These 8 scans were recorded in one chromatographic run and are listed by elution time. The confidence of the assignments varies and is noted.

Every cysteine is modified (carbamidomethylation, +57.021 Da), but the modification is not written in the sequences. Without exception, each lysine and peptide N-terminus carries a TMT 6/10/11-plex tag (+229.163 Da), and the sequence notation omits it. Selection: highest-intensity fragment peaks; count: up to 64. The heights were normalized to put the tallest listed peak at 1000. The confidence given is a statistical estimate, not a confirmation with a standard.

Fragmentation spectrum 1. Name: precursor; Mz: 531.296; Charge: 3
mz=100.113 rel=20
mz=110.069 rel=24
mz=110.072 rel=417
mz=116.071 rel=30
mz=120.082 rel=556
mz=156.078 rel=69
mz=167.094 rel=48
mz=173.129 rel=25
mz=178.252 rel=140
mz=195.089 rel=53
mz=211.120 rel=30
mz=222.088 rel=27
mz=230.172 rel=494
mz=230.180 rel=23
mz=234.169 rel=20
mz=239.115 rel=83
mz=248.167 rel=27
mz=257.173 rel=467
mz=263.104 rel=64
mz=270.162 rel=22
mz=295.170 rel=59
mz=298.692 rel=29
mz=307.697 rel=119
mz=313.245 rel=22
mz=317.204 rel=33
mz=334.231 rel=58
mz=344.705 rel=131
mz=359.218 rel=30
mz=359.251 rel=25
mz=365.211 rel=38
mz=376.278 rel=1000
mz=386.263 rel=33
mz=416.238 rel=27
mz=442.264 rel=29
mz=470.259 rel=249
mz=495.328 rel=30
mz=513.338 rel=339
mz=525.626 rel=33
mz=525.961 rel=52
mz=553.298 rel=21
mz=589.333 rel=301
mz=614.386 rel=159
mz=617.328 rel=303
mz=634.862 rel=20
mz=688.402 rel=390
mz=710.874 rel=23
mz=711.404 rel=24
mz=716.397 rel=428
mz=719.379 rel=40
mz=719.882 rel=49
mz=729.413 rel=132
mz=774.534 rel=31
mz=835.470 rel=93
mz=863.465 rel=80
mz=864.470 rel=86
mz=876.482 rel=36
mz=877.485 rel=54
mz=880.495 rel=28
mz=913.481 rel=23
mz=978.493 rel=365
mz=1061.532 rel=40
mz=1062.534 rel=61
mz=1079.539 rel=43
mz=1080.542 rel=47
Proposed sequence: SH[+15.9949]FVFDTHK
Reliability: probable
Formula: C68[13C]8H112N16[15N]2O19
From protein: Anti-sigma factor antagonist (Dhaf_4431, B8FVN4)
Organism: Desulfitobacterium hafniense
Observed mass: 1590.866 Da
Interpreted peaks:
m/z 110.072: Imm-H
m/z 120.082: Imm-F
m/z 211.120: internal-TH-CO
m/z 230.172: cleaved tag
m/z 239.115: internal-TH
m/z 257.173: y2++
m/z 263.104: internal-FD
m/z 298.692: y3-H2O++
m/z 307.697: y3++
m/z 317.204: b1
m/z 359.251: y1-NH3
m/z 365.211: y4++
m/z 376.278: y1
m/z 442.264: a2
m/z 470.259: b2
m/z 495.328: y2-H2O
m/z 513.338: y2
m/z 553.298: y7-NH3++
m/z 589.333: a3
m/z 614.386: y3
m/z 617.328: b3
m/z 688.402: a4
m/z 711.404: y4-H2O
m/z 716.397: b4
m/z 729.413: y4
m/z 835.470: a5
m/z 863.465: b5
m/z 864.470: b5 isotope
m/z 876.482: y5
m/z 978.493: b6
m/z 1061.532: b7-H2O
m/z 1079.539: b7
m/z 1080.542: b7 isotope

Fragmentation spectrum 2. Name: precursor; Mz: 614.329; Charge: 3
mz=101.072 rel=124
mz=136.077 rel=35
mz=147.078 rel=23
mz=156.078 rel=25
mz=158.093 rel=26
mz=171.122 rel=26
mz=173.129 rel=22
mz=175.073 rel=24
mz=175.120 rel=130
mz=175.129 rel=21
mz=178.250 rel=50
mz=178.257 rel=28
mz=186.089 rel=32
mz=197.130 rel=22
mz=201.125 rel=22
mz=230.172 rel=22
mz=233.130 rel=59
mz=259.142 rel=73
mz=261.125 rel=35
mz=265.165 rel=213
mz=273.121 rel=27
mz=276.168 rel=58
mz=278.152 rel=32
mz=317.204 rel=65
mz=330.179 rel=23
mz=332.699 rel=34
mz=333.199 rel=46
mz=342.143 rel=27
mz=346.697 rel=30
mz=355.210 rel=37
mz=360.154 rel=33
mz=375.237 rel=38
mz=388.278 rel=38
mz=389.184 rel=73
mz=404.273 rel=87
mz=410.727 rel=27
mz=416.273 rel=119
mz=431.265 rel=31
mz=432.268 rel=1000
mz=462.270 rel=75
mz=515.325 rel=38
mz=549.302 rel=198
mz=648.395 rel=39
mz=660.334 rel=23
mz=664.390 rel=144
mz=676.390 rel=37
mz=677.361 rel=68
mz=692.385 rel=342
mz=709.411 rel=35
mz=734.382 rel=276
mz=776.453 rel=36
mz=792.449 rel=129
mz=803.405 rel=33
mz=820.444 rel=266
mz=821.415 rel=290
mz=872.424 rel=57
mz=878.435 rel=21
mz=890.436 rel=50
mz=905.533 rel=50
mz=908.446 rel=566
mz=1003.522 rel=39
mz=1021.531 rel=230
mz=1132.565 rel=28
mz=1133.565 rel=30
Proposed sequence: SVP[+15.9949]YQLSSGQSSVTR
Reliability: likely
Observed mass: 1839.965 Da
Interpreted peaks:
m/z 101.072: Imm-Q
m/z 136.077: Imm-Y
m/z 147.078: internal-SS-CO
m/z 158.093: y1-NH3
m/z 173.129: internal-LS-CO
m/z 175.073: internal-SS
m/z 175.120: y1
m/z 186.089: internal-GQ
m/z 201.125: internal-LS
m/z 230.172: cleaved tag
m/z 259.142: y2-NH3
m/z 273.121: internal-SGQ
m/z 276.168: y2
m/z 317.204: b1
m/z 330.179: y6-H2O++
m/z 360.154: internal-SSGQ
m/z 375.237: y3
m/z 388.278: a2
m/z 416.273: b2
m/z 462.270: y4
m/z 549.302: y5
m/z 660.334: y6-NH3
m/z 664.390: a4
m/z 677.361: y6
m/z 692.385: b4
m/z 734.382: y7
m/z 792.449: a5
m/z 820.444: b5
m/z 821.415: y8
m/z 890.436: y9-H2O
m/z 908.446: y9
m/z 1021.531: y10
m/z 1132.565: y11-NH3
m/z 1133.565: y11-NH3 isotope

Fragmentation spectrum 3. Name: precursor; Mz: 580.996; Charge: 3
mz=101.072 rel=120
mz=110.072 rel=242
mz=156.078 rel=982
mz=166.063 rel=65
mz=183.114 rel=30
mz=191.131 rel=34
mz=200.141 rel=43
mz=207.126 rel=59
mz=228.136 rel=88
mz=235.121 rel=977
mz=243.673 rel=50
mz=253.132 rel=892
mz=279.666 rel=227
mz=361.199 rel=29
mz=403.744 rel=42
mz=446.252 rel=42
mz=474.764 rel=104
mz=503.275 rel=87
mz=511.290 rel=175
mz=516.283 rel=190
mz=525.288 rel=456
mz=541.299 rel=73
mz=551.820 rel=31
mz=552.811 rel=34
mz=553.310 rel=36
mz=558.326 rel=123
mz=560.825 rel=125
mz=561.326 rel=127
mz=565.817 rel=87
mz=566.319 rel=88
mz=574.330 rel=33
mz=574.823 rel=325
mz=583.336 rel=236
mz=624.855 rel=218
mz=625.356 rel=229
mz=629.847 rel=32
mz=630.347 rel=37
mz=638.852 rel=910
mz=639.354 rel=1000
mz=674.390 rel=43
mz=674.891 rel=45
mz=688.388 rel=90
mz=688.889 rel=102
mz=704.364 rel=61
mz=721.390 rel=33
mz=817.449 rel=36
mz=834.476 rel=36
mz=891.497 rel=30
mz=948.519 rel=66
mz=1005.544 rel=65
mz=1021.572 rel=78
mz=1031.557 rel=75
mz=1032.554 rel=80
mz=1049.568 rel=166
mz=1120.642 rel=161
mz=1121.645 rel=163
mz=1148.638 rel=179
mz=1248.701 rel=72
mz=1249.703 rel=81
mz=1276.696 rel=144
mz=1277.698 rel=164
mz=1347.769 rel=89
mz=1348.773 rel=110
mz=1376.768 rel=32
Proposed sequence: RGDYLGGTVQVIPH
Reliability: confident
Formula: C75[13C]4H126N21[15N]O22
From protein: CTP synthase (pyrG, Q24MK9)
Organism: Desulfitobacterium hafniense
Observed mass: 1739.966 Da
Specificity: one end was not made by the enzyme
Interpreted peaks:
m/z 101.072: Imm-Q
m/z 110.072: Imm-H
m/z 156.078: y1
m/z 200.141: internal-VQ-CO
m/z 228.136: internal-VQ
m/z 235.121: y2-H2O
m/z 253.132: y2
m/z 279.666: b3++
m/z 361.199: b4++
m/z 446.252: b6++
m/z 474.764: b7++
m/z 516.283: b8-H2O++
m/z 525.288: b8++
m/z 541.299: b3-NH3
m/z 558.326: b3
m/z 565.817: b9-H2O++
m/z 566.319: b9-H2O++ isotope
m/z 574.823: b9++
m/z 629.847: b10-H2O++
m/z 630.347: b10-H2O++ isotope
m/z 638.852: b10++
m/z 639.354: b10++ isotope
m/z 688.388: b11++
m/z 688.889: b11++ isotope
m/z 704.364: b4-NH3
m/z 721.390: b4
m/z 817.449: b5-NH3
m/z 834.476: b5
m/z 891.497: b6
m/z 948.519: b7
m/z 1021.572: a8
m/z 1031.557: b8-H2O
m/z 1032.554: b8-H2O isotope
m/z 1049.568: b8
m/z 1120.642: a9
m/z 1121.645: a9 isotope
m/z 1148.638: b9
m/z 1248.701: a10
m/z 1249.703: a10 isotope
m/z 1276.696: b10
m/z 1277.698: b10 isotope

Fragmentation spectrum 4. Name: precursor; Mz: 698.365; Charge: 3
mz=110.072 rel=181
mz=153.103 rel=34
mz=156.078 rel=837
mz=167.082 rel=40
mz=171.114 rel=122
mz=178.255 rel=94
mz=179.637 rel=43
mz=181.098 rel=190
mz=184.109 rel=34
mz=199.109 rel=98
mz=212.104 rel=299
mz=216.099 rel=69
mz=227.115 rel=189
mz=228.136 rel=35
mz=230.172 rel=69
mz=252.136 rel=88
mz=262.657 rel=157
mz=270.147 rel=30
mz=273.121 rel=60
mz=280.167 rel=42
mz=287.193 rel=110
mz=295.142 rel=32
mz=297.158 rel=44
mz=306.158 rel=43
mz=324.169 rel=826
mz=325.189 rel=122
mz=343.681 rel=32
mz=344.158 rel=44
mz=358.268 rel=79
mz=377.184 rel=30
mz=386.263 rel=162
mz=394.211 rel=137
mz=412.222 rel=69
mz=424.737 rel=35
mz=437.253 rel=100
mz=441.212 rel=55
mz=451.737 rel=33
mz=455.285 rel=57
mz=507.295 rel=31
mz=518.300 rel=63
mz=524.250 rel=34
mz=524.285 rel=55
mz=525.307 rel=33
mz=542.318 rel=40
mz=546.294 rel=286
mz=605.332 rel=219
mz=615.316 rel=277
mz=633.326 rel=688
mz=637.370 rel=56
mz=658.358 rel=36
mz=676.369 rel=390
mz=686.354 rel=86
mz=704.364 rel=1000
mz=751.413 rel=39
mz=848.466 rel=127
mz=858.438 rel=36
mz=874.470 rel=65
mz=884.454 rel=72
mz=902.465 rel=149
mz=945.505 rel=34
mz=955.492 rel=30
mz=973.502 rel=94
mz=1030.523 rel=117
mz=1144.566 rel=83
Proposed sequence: GVCSAPTAGNTPNLSLPAH
Reliability: confident
Formula: C86[13C]4H146N25[15N]O29S
From protein: DNA binding domain protein, excisionase family (Dhaf_4561, B8FWR4)
Organism: Desulfitobacterium hafniense
Observed mass: 2092.073 Da
Specificity: one end was not made by the enzyme
Interpreted peaks:
m/z 110.072: Imm-H
m/z 156.078: y1
m/z 171.114: internal-PT-CO
m/z 181.098: internal-PT-H2O
m/z 184.109: internal-PN-CO
m/z 199.109: internal-PT
m/z 212.104: internal-PN
m/z 216.099: internal-NT
m/z 227.115: y2
m/z 228.136: internal-NL
m/z 230.172: cleaved tag
m/z 252.136: internal-APT-H2O
m/z 270.147: internal-APT
m/z 273.121: internal-GNT
m/z 287.193: b1
m/z 306.158: y3-H2O
m/z 324.169: y3
m/z 325.189: internal-PNL
m/z 344.158: internal-TAGN
m/z 358.268: a2
m/z 386.263: b2
m/z 412.222: internal-PNLS
m/z 424.737: y8++
m/z 437.253: y4
m/z 441.212: internal-PTAGN
m/z 518.300: a3
m/z 524.285: y5
m/z 525.307: internal-PNLSL
m/z 546.294: b3
m/z 605.332: a4
m/z 615.316: b4-H2O
m/z 633.326: b4
m/z 637.370: y6
m/z 676.369: a5
m/z 686.354: b5-H2O
m/z 704.364: b5
m/z 751.413: y7
m/z 848.466: y8
m/z 874.470: a7
m/z 884.454: b7-H2O
m/z 902.465: b7
m/z 945.505: a8
m/z 955.492: b8-H2O
m/z 973.502: b8
m/z 1030.523: b9
m/z 1144.566: b10

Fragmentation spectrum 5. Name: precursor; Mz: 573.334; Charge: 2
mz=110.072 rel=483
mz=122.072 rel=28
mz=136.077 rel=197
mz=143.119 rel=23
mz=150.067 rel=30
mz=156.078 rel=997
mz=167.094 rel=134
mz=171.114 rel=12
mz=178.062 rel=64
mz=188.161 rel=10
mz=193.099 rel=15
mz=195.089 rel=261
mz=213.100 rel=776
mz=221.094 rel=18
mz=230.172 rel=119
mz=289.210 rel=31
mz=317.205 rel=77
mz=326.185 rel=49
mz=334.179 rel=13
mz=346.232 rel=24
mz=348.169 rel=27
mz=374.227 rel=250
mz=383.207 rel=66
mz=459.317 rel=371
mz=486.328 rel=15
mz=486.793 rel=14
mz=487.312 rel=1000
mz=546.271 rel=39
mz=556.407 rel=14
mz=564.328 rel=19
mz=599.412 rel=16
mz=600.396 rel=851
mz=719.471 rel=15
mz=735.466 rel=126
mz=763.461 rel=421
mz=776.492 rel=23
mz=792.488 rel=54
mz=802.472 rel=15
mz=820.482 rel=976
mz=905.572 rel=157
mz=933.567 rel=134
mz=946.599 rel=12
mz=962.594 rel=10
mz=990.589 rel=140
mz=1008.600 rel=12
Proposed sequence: SGLIYGIGH
Reliability: confident
Formula: C50[13C]4H85N12[15N]O14
From protein: Citrate synthase (Dhaf_0903, B8FY79)
Organism: Desulfitobacterium hafniense
Observed mass: 1144.653 Da
Specificity: one end was not made by the enzyme
Interpreted peaks:
m/z 110.072: Imm-H
m/z 136.077: Imm-Y
m/z 143.119: internal-GL-CO
m/z 156.078: y1
m/z 171.114: internal-GL
m/z 193.099: internal-YG-CO
m/z 195.089: y2-H2O
m/z 213.100: y2
m/z 221.094: internal-YG
m/z 230.172: cleaved tag
m/z 289.210: a1
m/z 317.205: b1
m/z 326.185: y3
m/z 334.179: internal-IYG
m/z 346.232: a2
m/z 374.227: b2
m/z 383.207: y4
m/z 459.317: a3
m/z 487.312: b3
m/z 546.271: y5
m/z 564.328: precursor-H2O++
m/z 600.396: b4
m/z 735.466: a5
m/z 763.461: b5
m/z 792.488: a6
m/z 802.472: b6-H2O
m/z 820.482: b6
m/z 905.572: a7
m/z 933.567: b7
m/z 962.594: a8
m/z 990.589: b8

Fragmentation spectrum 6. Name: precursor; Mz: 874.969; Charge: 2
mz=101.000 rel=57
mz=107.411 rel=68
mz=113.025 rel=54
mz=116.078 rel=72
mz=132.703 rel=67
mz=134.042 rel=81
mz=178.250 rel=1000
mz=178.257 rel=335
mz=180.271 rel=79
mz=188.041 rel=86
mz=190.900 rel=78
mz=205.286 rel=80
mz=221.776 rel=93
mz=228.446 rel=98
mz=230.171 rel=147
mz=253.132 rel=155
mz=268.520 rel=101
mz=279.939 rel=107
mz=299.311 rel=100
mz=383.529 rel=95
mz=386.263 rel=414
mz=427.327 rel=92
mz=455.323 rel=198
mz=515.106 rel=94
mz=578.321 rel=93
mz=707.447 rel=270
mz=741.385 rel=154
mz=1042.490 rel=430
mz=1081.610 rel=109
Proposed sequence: SFNYWDPKPH
Reliability: likely
Observed mass: 1747.923 Da
Interpreted peaks:
m/z 230.171: cleaved tag
m/z 253.132: y2
m/z 578.321: b3
m/z 707.447: y4
m/z 741.385: b4
m/z 1042.490: b6

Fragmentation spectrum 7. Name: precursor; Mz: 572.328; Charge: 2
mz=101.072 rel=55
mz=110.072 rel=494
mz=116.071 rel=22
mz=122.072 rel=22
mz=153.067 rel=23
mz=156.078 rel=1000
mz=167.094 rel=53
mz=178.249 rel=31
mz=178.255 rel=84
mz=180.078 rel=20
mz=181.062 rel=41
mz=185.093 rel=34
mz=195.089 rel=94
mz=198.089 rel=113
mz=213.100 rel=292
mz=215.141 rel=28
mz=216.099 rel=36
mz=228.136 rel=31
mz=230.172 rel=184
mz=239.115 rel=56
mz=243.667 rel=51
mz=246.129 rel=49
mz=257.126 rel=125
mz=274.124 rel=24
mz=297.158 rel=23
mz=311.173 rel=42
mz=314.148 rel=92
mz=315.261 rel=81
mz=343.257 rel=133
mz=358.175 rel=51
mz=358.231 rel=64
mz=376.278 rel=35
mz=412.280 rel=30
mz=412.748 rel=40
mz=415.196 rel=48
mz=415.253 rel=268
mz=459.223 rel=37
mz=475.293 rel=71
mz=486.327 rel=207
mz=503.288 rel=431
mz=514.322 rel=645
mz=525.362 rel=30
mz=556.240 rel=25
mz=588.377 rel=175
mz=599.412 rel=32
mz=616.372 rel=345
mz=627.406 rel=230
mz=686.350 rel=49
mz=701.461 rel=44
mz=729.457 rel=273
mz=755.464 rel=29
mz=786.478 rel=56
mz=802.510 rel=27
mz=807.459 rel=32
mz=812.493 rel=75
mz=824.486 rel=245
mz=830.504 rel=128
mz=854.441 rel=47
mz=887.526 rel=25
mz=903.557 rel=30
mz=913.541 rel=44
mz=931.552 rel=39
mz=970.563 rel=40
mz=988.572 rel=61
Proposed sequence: LCILTTGH
Reliability: confident
Formula: C47[13C]4H87N12[15N]O14S
From protein: Glycosyl transferase group 1 (Dhaf_4496, B8FWJ9)
Organism: Desulfitobacterium hafniense
Observed mass: 1142.641 Da
Specificity: one end was not made by the enzyme
Interpreted peaks:
m/z 110.072: Imm-H
m/z 156.078: y1
m/z 195.089: y2-H2O
m/z 213.100: y2
m/z 215.141: internal-LT
m/z 230.172: cleaved tag
m/z 246.129: internal-CI-CO
m/z 274.124: internal-CI
m/z 314.148: y3
m/z 315.261: a1
m/z 343.257: b1
m/z 415.196: y4
m/z 475.293: a2
m/z 503.288: b2
m/z 588.377: a3
m/z 616.372: b3
m/z 701.461: a4
m/z 729.457: b4
m/z 802.510: a5
m/z 812.493: b5-H2O
m/z 830.504: b5
m/z 903.557: a6
m/z 913.541: b6-H2O
m/z 931.552: b6
m/z 970.563: b7-H2O
m/z 988.572: b7

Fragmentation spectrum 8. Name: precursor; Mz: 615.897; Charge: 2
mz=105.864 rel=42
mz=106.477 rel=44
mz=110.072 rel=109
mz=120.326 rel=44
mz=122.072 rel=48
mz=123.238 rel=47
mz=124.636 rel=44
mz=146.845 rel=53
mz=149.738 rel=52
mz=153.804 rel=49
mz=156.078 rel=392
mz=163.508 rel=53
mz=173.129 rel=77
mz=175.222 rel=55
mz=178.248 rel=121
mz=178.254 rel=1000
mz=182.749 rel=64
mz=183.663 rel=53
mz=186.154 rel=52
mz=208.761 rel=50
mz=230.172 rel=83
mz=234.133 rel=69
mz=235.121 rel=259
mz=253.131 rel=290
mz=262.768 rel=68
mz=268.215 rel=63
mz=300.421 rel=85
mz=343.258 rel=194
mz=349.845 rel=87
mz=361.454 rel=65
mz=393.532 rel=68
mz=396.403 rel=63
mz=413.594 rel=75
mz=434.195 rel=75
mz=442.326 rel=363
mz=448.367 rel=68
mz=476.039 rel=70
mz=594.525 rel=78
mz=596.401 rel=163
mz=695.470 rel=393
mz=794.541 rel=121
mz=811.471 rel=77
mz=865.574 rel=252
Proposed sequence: LVPGVVALPH
Reliability: confident
Formula: C56[13C]4H100N13[15N]O13
From protein: Molybdopterin oxidoreductase (Dhaf_2338, B8FTD5)
Organism: Desulfitobacterium hafniense
Observed mass: 1229.779 Da
Specificity: one end was not made by the enzyme
Interpreted peaks:
m/z 110.072: Imm-H
m/z 156.078: y1
m/z 230.172: cleaved tag
m/z 235.121: y2-H2O
m/z 253.131: y2
m/z 343.258: b1
m/z 442.326: b2
m/z 596.401: b4
m/z 695.470: b5
m/z 794.541: b6
m/z 865.574: b7

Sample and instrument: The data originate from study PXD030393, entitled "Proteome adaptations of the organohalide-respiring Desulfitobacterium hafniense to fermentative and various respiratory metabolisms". Origin (species): Desulfitobacterium hafniense DCB-2. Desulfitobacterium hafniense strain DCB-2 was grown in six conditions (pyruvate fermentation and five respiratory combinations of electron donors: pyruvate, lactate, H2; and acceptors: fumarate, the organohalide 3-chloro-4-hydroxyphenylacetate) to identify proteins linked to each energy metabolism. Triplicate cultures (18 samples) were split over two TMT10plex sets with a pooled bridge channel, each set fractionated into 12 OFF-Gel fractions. Sample details: strain: DCB-2; material: cells; extract: OFF-Gel peptide fraction; fraction: 10. Digestion was done with trypsin. Instrument: Orbitrap Fusion Lumos (fragmentation by HCD).